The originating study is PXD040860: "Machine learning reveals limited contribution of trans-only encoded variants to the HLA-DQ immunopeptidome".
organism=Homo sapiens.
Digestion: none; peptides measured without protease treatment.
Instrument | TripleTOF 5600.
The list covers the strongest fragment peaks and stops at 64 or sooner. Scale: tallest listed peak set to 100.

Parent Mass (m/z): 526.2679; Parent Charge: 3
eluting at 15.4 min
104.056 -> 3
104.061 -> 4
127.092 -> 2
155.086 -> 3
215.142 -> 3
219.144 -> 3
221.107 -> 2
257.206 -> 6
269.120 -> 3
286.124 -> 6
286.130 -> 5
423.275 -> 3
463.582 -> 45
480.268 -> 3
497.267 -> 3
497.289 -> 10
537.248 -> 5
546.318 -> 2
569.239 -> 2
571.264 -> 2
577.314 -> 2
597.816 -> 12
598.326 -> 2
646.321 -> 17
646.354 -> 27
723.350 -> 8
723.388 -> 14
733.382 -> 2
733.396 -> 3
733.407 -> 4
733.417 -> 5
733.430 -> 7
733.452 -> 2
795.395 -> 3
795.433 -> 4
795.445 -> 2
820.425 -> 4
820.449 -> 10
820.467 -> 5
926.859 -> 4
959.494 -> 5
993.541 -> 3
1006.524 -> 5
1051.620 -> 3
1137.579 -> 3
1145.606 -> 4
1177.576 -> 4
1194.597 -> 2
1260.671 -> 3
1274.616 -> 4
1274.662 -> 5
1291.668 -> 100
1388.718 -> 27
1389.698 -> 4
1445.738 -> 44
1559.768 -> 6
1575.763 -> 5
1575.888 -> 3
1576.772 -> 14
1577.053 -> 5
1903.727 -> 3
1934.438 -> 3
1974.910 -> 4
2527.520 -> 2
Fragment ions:
- y5, 497.289
- y10, 1137.579
- y11, 1194.597
- y11(2+), 597.816
- y12, 1291.668
- y12(2+), 646.321
- y13, 1388.718
- y13(3+), 463.582
- y14, 1445.738
- y14(2+), 723.388
- b3, 286.124
- b11, 1177.576
- b12, 1274.616
- y5-NH3, 480.268
- y7-NH3, 733.407
- y8-NH3, 820.449
- y9-NH3, 1006.524
- a1, 104.056
- precursor, 1576.772
- y11(2+) isotope, 598.326
Plausible peptides:
#1 MGPPGNWSPRPPRAG (0.99)
Mods: none | Chemical formula: C69H105N23O18S | Mass error: +5.7 ppm | Explained intensity: 64% | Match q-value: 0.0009 | Protein's organism: Homo sapiens | Measured neutral mass: 1575.782 Da